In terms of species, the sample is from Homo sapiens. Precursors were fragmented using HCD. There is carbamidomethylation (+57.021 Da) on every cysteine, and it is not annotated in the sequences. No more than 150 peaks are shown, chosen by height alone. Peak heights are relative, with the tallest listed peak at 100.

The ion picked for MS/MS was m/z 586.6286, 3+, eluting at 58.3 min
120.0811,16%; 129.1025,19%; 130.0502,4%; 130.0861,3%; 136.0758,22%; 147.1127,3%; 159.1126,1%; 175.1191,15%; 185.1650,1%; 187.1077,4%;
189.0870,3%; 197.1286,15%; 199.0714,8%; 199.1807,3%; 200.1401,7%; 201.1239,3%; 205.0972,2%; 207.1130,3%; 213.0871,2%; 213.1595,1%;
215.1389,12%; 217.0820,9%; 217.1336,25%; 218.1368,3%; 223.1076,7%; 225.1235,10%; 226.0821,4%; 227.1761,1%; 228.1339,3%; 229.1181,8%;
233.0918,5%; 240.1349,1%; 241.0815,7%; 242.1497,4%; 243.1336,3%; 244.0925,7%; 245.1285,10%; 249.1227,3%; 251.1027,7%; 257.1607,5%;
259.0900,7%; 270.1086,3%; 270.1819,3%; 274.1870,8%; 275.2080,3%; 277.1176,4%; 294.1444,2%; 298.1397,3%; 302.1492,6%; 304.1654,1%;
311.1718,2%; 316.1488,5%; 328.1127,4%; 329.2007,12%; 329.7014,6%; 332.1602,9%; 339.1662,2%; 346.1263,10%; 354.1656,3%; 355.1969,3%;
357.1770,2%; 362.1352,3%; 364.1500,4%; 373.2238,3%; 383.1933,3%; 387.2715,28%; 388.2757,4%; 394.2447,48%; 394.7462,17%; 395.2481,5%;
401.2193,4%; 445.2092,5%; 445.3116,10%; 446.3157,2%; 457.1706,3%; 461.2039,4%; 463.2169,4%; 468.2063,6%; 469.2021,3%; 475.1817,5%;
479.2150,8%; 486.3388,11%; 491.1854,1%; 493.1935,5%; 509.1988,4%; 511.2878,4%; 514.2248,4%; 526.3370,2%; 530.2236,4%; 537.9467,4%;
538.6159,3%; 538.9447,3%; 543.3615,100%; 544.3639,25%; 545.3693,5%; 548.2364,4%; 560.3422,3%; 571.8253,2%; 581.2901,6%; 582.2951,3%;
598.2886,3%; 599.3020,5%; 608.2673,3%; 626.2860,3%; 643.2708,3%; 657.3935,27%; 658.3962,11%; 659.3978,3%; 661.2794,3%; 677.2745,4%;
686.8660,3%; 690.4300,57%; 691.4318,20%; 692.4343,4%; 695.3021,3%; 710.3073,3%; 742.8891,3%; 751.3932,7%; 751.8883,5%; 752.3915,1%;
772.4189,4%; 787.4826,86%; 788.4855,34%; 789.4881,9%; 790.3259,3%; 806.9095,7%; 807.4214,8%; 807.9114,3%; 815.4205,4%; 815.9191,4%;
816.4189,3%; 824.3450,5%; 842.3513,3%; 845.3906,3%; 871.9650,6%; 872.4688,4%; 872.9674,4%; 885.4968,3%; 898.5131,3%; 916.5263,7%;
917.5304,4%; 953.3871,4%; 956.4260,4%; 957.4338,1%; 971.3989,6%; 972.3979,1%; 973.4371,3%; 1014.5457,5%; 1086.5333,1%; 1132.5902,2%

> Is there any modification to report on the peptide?
Modifications to report: none.

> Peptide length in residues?
It contains 15 residues.

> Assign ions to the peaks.
175.1191: y1 | 274.1870: y2 | 387.2715: y3 | 486.3388: y4 | 543.3615: y5 | 690.4300: y6 | 787.4826: y7 | 394.2447: y7^2 | 916.5263: y8 | 1132.5902: y10 | 251.1027: b2 | 479.2150: b4 | 626.2860: b5 | 842.3513: b7 | 971.3989: b8 | 257.1607: y2-17 | 526.3370: y5-17 | 898.5131: y8-18 | 233.0918: b2-18 | 332.1602: b3-18 | 461.2039: b4-18 | 608.2673: b5-18 | 695.3021: b6-18 | 824.3450: b7-18 | 953.3871: b8-18 | 223.1076: a2 | 598.2886: a5 | 159.1126: internal SV-28 | 185.1650: internal VI-28 | 187.1077: internal SV | 189.0870: internal SE-28 | 199.0714: internal SE-18 | 201.1239: internal VE-28 | 205.0972: internal FG | 213.1595: internal VI | 217.0820: internal SE | 217.1336: internal PF-28 | 229.1181: internal VE | 241.0815: internal EE-18 | 245.1285: internal PF | 249.1227: internal EF-28 | 259.0900: internal EE | 270.1819: internal GVI | 277.1176: internal EF | 298.1397: internal SVE-18 | 302.1492: internal PFG | 304.1654: internal FGV | 316.1488: internal SVE | 328.1127: internal SEE-18 | 346.1263: internal SEE | 364.1500: internal EFS | 401.2193: internal PFGV | 463.2169: internal SVEF | 493.1935: internal EFSE | 120.0811: imm. F | 136.0758: imm. Y | 218.1368: internal PF-28 13C | 388.2757: y3 13C | 394.7462: y7^2 13C | 395.2481: y7^2 13C2 | 544.3639: y5 13C | 545.3693: y5 13C2 | 691.4318: y6 13C | 692.4343: y6 13C2 | 788.4855: y7 13C | 789.4881: y7 13C2 | 917.5304: y8 13C | 972.3979: b8 13C

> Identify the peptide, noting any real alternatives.
YSVEFSEEPFGVIVR (confident)

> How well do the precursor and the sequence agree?
From the calculated m/z, 586.6297, an error of -1.8 ppm follows.

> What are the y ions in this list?
y1, y2, y3, y4, y5, y6, y7, y8 and y10.

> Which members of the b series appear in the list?
b2, b4, b5, b7 and b8.